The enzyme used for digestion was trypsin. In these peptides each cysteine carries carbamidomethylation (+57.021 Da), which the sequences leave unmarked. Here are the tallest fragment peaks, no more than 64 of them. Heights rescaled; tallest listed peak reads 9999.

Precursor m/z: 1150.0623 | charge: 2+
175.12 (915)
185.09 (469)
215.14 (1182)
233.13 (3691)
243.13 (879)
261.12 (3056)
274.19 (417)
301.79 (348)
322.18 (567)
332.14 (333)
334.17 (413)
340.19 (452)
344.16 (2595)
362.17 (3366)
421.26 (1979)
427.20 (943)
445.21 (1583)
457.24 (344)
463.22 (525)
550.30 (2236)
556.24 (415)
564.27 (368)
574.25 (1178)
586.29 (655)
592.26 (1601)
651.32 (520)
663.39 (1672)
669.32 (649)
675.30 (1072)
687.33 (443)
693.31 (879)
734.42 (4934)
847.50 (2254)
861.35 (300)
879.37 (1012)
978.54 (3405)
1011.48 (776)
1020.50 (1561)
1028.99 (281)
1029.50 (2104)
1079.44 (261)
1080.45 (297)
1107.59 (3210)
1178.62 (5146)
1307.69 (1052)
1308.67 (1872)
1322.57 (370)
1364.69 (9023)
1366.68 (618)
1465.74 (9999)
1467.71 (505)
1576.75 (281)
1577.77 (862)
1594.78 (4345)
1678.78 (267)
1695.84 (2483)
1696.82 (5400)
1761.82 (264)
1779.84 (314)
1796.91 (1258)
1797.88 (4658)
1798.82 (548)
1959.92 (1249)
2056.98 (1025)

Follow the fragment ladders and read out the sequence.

The precursor ion (m/z 1150.0623, charge 2+) has a neutral mass of 2298.110 Da.

From a start of water plus a proton (19.018), the y ions read from the C-terminal end:
y1 175.12: +156.10 = R
y2 274.19: +99.07 = V
y3 421.26: +147.07 = F
y4 550.30: +129.04 = E
y5 663.39: +113.09 = L/I
y6 734.42: +71.03 = A
y7 847.50: +113.08 = L/I
y8 978.54: +131.04 = M
y9 1107.59: +129.05 = E
y10 1178.62: +71.03 = A
y ion 1364.69: +186.07 = a gap that fits W, or A + D, or E + G (order open)
y ion 1465.74: +101.05 = T
y ion 1594.78: +129.04 = E
y ion 1695.84: +101.06 = T
Difference between MH+ and the last y ion: 603.28 = an open gap

The b ladder begins at 1.007 (a proton) and is read from the N-terminus:
b2 243.13: +242.12 = a gap that fits E + L/I, or K + N (order open)
b3 340.19: +97.06 = P

Across the two ladders, b 340.19 to the complement of y 1695.84: 264.09 = a gap that fits T + Y (order open)

The steps fix [242.12]P[264.09]TET[186.07]AEMLALEFVR, where a mass stands for residues that they leave open. L stands for leucine or isoleucine, which have the same mass.

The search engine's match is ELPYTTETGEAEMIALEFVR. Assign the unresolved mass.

- EL: calculated 242.127, observed 242.12
- YT: calculated 264.111, observed 264.09
- GE: calculated 186.064, observed 186.07
Whole peptide: calculated 2298.109 Da, measured 2298.110.

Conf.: 99%
Ions assigned: 1465.74 (y13), 1364.69 (y12), 1178.62 (y10), 734.42 (y6), 1594.78 (y14), 233.13 (int(PY-CO)), 978.54 (y8), 362.17 (int(PYT)), 1107.59 (y9), 261.12 (int(PY)), 344.16 (int(PYT-H2O)), 1695.84 (y15), 847.50 (y7), 550.30 (y4), 421.26 (y3), 663.39 (y5), 592.26 (int(PYTTE)), 445.21 (int(AEMI)), 215.14 (a2), 2056.98 (y18), 175.12 (y1), 693.31 (int(PYTTET)), 243.13 (b2), 586.29 (b5-H2O), 322.18 (b3-H2O), 463.22 (int(PYTT)), 340.19 (b3), 687.33 (b6-H2O), 274.19 (y2), 332.14 (int(TTE)), 1779.84 (y16-NH3), 1028.99 (y18²⁺)